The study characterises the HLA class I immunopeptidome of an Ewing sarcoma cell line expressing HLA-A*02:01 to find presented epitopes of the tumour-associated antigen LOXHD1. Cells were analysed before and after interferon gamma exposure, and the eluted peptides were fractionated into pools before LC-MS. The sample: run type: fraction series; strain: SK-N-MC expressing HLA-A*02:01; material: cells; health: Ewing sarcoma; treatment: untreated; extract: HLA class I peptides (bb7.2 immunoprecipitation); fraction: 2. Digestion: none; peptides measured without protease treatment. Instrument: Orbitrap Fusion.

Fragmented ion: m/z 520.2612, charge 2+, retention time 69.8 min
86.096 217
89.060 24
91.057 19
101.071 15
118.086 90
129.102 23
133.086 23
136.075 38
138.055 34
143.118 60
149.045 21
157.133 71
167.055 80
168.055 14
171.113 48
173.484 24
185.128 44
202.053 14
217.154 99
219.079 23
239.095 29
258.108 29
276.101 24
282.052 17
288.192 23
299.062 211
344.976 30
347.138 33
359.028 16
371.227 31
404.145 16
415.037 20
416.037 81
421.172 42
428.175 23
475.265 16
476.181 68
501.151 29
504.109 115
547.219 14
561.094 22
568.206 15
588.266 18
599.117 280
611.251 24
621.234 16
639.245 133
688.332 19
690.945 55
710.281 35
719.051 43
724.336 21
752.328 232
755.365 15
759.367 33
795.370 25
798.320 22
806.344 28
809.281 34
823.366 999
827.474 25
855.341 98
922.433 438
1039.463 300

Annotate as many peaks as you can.
823.37 → b7
922.43 → b8
752.33 → b6
86.10 → immonium L/I
639.25 → b5
217.15 → y2
118.09 → y1
157.13 → internal IA-CO
476.18 → b4
143.12 → internal AV-CO
171.11 → internal AV
185.13 → internal IA
421.17 → internal QEY
136.08 → immonium Y
759.37 → b7-CH4SO
347.14 → b3
258.11 → internal QE
806.34 → b7-NH3
795.37 → a7
611.25 → a5
276.10 → internal M(+15.99)Q
219.08 → b2
288.19 → y3
724.34 → a6
688.33 → b6-CH4SO
621.23 → b5-H2O
101.07 → immonium Q
568.21 → internal M(+15.99)QEY

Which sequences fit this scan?
AM(+15.99)QEYIAVV
Posterior probability: 99%